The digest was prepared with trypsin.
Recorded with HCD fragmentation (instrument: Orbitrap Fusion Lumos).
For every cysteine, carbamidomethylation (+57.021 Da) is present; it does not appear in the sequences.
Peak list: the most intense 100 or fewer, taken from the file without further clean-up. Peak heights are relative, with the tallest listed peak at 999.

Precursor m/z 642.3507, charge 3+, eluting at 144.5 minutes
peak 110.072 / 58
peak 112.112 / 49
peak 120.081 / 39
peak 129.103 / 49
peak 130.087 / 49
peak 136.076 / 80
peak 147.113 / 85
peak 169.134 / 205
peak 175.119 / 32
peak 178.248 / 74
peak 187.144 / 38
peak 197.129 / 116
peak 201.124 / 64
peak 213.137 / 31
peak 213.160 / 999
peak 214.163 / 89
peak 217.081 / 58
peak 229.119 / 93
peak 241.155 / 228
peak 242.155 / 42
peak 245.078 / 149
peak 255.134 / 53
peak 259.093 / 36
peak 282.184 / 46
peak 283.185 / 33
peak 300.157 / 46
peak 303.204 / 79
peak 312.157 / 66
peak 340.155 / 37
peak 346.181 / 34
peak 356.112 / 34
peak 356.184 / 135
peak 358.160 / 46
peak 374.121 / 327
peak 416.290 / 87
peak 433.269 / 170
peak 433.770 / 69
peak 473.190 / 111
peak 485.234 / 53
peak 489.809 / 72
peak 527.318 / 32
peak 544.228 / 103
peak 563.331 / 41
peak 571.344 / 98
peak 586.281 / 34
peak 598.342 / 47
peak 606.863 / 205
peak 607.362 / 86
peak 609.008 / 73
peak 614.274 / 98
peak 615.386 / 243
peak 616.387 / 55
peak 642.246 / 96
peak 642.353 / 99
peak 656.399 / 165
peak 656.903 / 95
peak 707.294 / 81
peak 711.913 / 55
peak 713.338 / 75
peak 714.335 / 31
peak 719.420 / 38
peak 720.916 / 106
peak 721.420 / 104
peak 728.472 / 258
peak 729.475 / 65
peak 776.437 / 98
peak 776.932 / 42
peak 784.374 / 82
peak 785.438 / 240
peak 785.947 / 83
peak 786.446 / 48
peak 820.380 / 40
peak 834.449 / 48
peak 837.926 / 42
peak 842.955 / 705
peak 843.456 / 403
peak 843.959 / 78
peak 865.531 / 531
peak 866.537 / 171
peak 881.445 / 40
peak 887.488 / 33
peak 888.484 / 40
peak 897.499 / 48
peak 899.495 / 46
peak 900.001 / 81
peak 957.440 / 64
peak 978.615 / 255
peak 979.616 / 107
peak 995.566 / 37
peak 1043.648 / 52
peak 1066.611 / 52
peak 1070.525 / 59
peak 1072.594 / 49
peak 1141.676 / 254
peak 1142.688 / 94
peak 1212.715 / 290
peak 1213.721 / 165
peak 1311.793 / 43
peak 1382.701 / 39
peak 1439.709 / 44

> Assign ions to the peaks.
ion	m/z
y1 +K	147.113
y3 +GV	303.204
y4 +L	416.290
y6 +AQ	615.386
y7 +L	728.472
y8 +H	865.531
y8^2	433.269
y9 +L	978.615
y9^2	489.809
y10 +Y	1141.676
y10^2	571.344
y11 +A	1212.715
y11^2	606.863
y12 +V	1311.793
y12^2	656.399
y13^2 +E	720.916
y14^2 +E	785.438
y15^2 +D	842.955
y16^2 +L	899.495
b2 +(+26.02)-TL	241.155
b3 +D	356.184
b5 +EE	614.274
b6 +V	713.338
b7 +A	784.374
y1-H2O	129.103
y1-NH3	130.087
y5-NH3	527.318
y11-NH3^2	598.342
y13-H2O^2	711.913
y14-H2O^2	776.437
y15-NH3^2	834.449
a2	213.160
precursor^3	642.353
LD-CO internal	201.124
DE-CO internal	217.081
LD internal	229.119
DE internal	245.078
EE internal	259.093
EVA internal	300.157
LDE-H2O internal	340.155
DEE-H2O internal	356.112
LDE internal	358.160
DEE internal	374.121
DEEV internal	473.190
imm H	110.072
imm Y	136.076
a2 M+1	214.163
y8^2 M+1	433.770
y11^2 M+1	607.362
y6 M+1	616.387
y12^2 M+1	656.903
b6 M+1	714.335
y13^2 M+1	721.420
y7 M+1	729.475
y14-H2O^2 M+1	776.932
y15^2 M+1	843.456
y15^2 M+2	843.959
y8 M+1	866.537
y16^2 M+1	900.001
y9 M+1	979.616
y10 M+1	1142.688
y11 M+1	1213.721

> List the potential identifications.
(+26.02)-TLDEEVAYLHLAQLGVK, probability 0.85

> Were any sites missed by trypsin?
None were missed.

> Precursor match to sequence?
Calc. m/z 642.3508, error -0.2 ppm.

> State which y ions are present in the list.
y1, y3, y4, y6, y7, y8, y9, y10, y11, y12, y13, y14, y15 and y16.

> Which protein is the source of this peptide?
Adenosylhomocysteinase (ahcy-1, P27604), residues 394 to 410.